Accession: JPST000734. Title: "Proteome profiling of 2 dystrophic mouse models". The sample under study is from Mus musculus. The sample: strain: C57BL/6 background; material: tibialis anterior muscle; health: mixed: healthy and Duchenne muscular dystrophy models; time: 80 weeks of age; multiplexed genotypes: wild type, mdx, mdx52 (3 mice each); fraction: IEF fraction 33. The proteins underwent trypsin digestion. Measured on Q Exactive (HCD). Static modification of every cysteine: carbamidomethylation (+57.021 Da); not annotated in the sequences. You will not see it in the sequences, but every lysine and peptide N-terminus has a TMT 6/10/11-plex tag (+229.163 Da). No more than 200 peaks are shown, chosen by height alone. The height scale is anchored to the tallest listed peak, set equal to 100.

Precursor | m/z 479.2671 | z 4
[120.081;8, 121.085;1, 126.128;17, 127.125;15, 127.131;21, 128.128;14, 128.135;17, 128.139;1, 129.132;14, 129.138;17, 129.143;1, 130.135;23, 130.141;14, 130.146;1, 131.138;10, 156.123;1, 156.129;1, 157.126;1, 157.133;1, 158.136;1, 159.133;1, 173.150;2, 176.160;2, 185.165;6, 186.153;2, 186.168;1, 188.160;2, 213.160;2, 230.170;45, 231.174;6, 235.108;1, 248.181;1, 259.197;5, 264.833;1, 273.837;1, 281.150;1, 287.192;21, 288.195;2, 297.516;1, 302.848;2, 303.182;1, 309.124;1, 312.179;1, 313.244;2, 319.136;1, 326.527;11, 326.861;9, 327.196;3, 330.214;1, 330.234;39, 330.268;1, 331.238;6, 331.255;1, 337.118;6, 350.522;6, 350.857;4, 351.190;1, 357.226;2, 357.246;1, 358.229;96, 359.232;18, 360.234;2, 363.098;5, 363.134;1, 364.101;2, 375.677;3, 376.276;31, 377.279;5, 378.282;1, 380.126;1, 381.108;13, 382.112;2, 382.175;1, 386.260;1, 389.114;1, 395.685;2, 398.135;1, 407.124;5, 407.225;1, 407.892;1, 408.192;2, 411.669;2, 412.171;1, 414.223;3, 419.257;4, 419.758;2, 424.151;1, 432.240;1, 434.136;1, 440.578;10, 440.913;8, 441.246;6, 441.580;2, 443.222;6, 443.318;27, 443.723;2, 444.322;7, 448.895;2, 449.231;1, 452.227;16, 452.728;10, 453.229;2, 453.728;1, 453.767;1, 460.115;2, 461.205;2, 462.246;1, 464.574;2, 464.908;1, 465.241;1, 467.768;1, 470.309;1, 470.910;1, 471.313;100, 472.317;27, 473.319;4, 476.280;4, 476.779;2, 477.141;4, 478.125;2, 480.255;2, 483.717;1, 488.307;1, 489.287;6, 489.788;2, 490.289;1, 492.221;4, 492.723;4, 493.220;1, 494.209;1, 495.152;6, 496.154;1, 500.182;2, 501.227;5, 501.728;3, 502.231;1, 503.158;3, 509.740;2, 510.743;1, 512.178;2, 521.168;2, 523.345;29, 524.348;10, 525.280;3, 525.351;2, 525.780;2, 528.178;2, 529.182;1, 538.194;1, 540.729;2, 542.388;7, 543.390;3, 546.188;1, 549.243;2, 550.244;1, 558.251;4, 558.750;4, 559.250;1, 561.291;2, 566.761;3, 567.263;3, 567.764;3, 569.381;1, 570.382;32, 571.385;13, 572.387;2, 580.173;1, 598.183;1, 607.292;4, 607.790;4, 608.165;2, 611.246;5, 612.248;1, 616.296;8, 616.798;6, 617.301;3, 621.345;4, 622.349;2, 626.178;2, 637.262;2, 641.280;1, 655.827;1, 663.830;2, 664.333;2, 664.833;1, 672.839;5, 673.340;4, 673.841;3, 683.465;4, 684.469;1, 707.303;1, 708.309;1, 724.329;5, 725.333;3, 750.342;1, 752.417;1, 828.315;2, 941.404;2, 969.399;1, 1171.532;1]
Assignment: not identified
Neutral mass: 1913.039 Da